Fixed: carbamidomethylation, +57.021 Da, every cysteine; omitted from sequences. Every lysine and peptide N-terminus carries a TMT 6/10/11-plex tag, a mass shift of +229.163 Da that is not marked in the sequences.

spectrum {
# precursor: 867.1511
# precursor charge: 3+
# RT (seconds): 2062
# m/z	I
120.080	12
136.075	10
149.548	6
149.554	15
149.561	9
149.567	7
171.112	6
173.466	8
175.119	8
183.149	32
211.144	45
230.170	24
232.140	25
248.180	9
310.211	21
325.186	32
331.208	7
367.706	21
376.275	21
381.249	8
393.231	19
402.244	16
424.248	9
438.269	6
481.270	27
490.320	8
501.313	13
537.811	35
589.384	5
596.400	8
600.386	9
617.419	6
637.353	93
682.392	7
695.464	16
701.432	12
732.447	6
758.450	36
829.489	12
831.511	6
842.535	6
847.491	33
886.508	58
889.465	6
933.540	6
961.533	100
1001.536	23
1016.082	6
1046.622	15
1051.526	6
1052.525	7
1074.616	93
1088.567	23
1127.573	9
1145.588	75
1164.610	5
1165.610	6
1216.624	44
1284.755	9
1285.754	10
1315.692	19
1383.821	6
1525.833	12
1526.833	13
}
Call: YPFPLNLPIVAGSDGAGTVVAVGR
Confidence: confident, 99%
Alternatives: nothing close
Mods: only the fixed ones | Elemental formula: C117[13C]4H192N29[15N]O33 | Precursor mass error: -2.2 ppm | Matched intensity: 79% | Bond coverage: 20 of 23 | Protein: Alcohol dehydrogenase-like protein (CTHT_0049370, G0SB93) | Species: Chaetomium thermophilum
Fragment annotation:
- 961.533: b6
- 637.353: b3
- 1074.616: b7
- 1145.588: y13
- 886.508: y10
- 211.144: internal PL
- 1216.624: y14
- 758.450: y8
- 847.491: b5
- 325.186: internal PLN
- 183.149: internal PL-CO
- 232.140: y2
- 230.170: intact tag
- 1088.567: y12
- 1001.536: y11
- 310.211: internal PIV
- 1315.692: y15
- 393.231: b1
- 402.244: y4
- 1046.622: a7
- 501.313: y5
- 1526.833: y17 13C
- 829.489: y9
- 701.432: y7
- 1525.833: y17
- 120.080: immonium F
- 1285.754: b9 13C
- 136.075: immonium Y
- 1127.573: y13-H2O
- 1284.755: b9
- 600.386: y6
- 381.249: internal PIVA
- 175.119: y1
- 331.208: y3
- 682.392: internal PFPLNL
- 933.540: a6
- 171.112: internal VA
- 438.269: internal PLNL
- 1383.821: b10

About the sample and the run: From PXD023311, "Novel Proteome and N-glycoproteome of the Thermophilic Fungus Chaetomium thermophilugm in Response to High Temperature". The sample material stems from Thermochaetoides thermophila. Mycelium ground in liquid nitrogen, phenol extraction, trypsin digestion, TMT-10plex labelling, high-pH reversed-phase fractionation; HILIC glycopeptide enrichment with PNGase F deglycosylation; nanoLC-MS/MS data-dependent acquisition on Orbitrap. Sample details: strain: CGMCC 3.17990; material: mycelium; medium: CCM medium; time: 3 days growth; temperature: 30, 50 and 55 °C mixed in one TMT set; fraction: 11. Digestion: trypsin. Instrument: Q Exactive Plus; fragmentation: HCD.